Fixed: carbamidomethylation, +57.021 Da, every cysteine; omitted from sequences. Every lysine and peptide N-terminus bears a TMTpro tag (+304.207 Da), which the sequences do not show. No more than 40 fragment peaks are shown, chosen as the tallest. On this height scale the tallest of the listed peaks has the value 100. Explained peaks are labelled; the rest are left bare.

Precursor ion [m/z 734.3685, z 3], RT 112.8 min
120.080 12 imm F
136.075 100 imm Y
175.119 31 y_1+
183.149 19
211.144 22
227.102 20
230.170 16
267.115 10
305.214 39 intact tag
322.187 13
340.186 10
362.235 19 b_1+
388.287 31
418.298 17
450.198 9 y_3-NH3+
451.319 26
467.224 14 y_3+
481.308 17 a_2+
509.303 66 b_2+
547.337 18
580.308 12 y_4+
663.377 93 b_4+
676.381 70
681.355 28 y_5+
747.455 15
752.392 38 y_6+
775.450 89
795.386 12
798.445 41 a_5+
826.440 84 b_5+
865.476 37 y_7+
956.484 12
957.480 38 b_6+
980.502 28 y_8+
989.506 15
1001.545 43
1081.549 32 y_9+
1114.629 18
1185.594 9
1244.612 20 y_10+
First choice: GFPGYMYTDLATIYER
How sure: 99%
Mods: only the fixed ones | Formula: C96[13C]7H150N20[15N]2O29S | Mass error: +0.1 ppm | Matched intensity: 61% | Cleavages seen: 13 of 15 | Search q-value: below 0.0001

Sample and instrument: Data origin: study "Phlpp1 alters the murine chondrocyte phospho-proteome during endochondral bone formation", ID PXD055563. Sample source (organism): Mus musculus. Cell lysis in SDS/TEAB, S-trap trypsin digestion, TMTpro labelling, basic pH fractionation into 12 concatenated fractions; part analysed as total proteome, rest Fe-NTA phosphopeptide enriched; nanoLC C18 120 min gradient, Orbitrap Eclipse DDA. Experimental condition: material: chondrocytes; extract: total protein (unenriched); fraction: 09. Digestion was done with trypsin.